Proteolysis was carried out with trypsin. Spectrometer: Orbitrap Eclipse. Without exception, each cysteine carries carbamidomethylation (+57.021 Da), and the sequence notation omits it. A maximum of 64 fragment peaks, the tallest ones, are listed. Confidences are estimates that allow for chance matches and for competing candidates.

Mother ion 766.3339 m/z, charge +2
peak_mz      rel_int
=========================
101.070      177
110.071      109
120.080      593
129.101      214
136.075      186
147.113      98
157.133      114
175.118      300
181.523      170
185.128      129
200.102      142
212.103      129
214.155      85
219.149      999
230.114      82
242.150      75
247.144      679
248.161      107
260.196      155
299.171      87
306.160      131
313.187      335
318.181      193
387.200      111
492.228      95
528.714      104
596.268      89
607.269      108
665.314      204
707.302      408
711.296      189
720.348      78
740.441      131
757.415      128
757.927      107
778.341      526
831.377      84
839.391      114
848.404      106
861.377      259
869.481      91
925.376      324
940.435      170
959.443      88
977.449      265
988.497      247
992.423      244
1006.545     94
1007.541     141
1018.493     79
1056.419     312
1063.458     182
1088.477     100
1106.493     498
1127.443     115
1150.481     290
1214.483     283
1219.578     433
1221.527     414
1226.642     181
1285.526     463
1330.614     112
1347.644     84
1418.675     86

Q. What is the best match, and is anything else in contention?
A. FVASAMM[Oxidation]AGCDDLK
Reliability: 0.98
Other possibilities: n/a

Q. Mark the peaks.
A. immonium F (120.08); y1-H2O (129.10); y1 (147.11); int(ASA-H2O) (212.10); a2 (219.15); int(ASA) (230.11); b2 (247.14); y2 (260.20); b3 (318.18); b4-H2O (387.20); y9^2 (528.71); y6 (707.30); y7 (778.34); y8-CH4SO (861.38); y8 (925.38); y9-CH4SO (992.42); y9 (1056.42); y10-CH4SO (1063.46); y10 (1127.44); y11-CH4SO (1150.48); y11 (1214.48); y12-CH4SO (1221.53); y12 (1285.53)

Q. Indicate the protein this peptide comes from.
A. Eukaryotic translation initiation factor 3 subunit 7, putative (TGME49_317720, A0A125YUR1), residues 492 to 505.

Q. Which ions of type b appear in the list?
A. b2 and b3.

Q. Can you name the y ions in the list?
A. y1, y2, y6, y7, y8, y9, y10, y11 and y12.